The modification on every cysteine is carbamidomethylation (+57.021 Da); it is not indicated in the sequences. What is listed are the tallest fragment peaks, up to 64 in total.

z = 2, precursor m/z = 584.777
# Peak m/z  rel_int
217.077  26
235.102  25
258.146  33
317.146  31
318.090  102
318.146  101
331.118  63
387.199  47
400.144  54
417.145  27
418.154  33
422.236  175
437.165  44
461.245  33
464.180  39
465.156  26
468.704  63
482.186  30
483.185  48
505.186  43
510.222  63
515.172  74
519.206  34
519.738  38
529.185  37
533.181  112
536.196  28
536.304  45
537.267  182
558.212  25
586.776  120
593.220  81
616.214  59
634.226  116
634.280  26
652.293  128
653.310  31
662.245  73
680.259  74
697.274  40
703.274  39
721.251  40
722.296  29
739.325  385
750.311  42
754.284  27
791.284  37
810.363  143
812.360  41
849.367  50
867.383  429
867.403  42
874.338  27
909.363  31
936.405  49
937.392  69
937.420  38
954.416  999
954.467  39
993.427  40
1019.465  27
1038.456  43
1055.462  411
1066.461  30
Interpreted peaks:
mz,ion
258.146,y2-NH3
317.146,int TSGA
318.090,int SDD
422.236,y3
468.704,y9-H2O++
537.267,y4
634.280,y5-H2O
652.293,y5
722.296,y6-NH3
739.325,y6
810.363,y7
849.367,y8-H2O
867.383,y8
936.405,y9-H2O
937.392,y9-NH3
954.416,y9
1055.462,y10
Best match: ITSGASDDFQK - almost certain, 99%
Chemical formula: C49H77N13O20 | Share of listed intensity explained: 60% | Backbone bonds with an ion: 8 of 10 | Species: Schizosaccharomyces pombe | Precursor neutral mass: 1167.539 Da | Stretches of unproven order: F9-K11

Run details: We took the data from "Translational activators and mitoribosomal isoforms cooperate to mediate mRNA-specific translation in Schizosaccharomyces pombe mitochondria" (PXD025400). Sample source (organism): Schizosaccharomyces pombe 927. Experimental condition: material: mitochondria; extract: anti-cMyc immunoprecipitate. Cleavage enzyme: trypsin. Instrument used: timsTOF Pro.